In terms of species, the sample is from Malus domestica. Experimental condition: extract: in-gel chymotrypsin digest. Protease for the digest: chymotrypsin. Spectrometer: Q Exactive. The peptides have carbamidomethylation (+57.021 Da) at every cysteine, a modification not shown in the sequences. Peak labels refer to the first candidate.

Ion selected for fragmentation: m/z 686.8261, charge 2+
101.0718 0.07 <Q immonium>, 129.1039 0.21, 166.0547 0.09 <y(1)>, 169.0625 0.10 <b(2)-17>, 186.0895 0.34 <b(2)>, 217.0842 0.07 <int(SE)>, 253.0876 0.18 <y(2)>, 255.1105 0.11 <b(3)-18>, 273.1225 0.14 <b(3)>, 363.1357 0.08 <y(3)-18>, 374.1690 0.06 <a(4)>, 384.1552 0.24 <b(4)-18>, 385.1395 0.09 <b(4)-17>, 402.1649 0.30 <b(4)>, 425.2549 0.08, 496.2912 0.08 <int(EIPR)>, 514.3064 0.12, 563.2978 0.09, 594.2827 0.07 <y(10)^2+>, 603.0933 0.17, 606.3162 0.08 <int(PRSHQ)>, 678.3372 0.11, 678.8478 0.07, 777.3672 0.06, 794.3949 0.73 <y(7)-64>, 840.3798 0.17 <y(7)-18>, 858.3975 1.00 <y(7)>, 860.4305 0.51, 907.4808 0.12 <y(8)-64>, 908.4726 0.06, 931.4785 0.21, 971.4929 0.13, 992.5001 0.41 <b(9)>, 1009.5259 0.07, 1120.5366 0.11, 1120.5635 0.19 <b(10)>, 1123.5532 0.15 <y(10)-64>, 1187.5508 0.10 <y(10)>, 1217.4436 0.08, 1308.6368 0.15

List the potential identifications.
ANSEIPRSHQSM[Oxidation] (prob. 98%)

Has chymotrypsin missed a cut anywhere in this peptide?
There are none.

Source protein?
AP2 domain class transcription factor (AP2D6, D5L0Z0), residues 117 to 128; it is shared, with other genes numbering 6.

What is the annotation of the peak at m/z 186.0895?
The peak at m/z 186.0895 is b(2): the first 2 residues (AN), charge 1+.

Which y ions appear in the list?
y1, y2, y7 and y10.